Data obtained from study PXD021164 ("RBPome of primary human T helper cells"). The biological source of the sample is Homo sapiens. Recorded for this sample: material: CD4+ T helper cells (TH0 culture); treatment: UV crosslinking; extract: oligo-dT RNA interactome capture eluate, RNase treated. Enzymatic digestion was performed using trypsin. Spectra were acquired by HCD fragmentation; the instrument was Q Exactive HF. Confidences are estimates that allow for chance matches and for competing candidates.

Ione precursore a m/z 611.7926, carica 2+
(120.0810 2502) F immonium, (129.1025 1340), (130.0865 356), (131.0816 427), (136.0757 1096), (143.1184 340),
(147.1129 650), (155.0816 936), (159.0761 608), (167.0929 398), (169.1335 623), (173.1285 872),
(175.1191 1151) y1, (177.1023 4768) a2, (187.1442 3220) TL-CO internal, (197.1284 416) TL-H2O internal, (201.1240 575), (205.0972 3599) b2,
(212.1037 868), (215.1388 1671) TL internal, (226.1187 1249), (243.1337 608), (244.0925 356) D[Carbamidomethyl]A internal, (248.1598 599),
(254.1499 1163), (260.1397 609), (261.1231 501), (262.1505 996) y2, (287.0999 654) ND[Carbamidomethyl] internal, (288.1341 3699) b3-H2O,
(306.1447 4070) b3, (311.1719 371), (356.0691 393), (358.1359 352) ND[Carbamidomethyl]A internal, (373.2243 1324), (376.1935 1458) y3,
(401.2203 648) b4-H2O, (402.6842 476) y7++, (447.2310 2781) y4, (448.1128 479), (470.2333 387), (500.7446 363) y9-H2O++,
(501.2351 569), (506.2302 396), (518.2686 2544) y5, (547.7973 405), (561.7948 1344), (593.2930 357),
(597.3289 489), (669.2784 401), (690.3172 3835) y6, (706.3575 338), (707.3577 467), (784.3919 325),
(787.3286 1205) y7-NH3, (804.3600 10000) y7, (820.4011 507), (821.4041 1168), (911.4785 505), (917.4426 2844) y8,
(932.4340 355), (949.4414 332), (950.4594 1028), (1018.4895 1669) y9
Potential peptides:
1) GFTLND[Carbamidomethyl]AANSR | high
Molecular formula: C50H79N17O19
Backbone bonds with an ion: 9 of 10
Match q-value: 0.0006
From protein: Leucine-rich PPR motif-containing protein, mitochondrial (LRPPRC, P42704)
Organism: Homo sapiens
Measured neutral mass: 1221.571 Da
Residues the ladder does not order: G1-F2